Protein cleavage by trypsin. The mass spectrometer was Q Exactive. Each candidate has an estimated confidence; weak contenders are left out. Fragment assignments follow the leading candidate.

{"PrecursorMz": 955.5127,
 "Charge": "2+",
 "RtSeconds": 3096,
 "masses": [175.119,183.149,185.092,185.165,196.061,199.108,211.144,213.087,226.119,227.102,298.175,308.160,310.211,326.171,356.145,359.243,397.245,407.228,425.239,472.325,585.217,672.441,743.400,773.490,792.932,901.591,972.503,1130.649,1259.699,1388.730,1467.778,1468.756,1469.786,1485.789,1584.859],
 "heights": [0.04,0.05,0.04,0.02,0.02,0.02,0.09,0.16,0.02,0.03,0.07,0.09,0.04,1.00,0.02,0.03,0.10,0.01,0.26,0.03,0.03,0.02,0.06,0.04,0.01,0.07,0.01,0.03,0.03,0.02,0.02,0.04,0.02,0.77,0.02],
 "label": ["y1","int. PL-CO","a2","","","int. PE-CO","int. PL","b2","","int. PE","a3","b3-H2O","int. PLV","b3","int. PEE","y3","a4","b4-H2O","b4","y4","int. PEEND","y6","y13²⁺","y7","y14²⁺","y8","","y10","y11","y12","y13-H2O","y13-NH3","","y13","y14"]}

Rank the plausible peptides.
DPLVPEENDKTTVIALR - very high, 99%